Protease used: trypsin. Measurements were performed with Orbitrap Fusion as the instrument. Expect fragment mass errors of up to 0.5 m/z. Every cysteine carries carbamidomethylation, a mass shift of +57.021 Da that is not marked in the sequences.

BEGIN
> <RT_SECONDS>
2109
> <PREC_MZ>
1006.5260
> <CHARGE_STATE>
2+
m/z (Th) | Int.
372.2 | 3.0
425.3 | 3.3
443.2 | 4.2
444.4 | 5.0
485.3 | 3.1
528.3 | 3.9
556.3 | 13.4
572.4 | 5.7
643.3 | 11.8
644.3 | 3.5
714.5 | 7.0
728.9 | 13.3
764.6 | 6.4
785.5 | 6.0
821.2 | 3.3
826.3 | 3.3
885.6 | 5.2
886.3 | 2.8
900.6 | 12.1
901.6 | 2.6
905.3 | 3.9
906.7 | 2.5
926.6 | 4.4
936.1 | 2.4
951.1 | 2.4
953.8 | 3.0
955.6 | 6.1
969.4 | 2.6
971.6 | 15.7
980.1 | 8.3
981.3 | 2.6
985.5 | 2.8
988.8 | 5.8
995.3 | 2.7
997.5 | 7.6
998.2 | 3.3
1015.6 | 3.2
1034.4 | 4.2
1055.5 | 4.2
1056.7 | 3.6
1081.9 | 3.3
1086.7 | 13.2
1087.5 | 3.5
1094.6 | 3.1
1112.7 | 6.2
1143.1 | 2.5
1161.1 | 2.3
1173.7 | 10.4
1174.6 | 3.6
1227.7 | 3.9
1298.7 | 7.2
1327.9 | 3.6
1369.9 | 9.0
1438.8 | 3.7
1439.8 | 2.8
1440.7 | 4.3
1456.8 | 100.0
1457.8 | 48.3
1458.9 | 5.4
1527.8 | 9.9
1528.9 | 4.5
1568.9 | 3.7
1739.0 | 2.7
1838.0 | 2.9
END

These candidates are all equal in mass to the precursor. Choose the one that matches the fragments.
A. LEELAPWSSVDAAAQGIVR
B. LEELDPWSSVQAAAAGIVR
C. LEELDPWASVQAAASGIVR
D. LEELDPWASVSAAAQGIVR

Best fit: A
Count the b and y ions that match: 26 for A, 12 for B, 11 for C and 19 for D.

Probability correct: 99%
Labelled peaks:
ion	m/z
y4	444.4
y5	572.4
y6	643.3
y7	714.5
y8	785.5
y9	900.6
y11	1086.7
y12	1173.7
y14	1456.8
y14(2+)	728.9
y15	1527.8
y15(2+)	764.6
y16(2+)	821.2
y17(2+)	885.6
b3	372.2
b4	485.3
b5	556.3
b8	926.6
b10	1112.7
b11	1227.7
b12	1298.7
b13	1369.9
b14	1440.7
b15	1568.9
b17	1739.0
b18	1838.0
y14-H2O	1438.8
b10-H2O	1094.6
a5	528.3
a9	985.5
y6 isotope	644.3
y9 isotope	901.6
y11 isotope	1087.5
y12 isotope	1174.6
y14 isotope	1457.8
y15 isotope	1528.9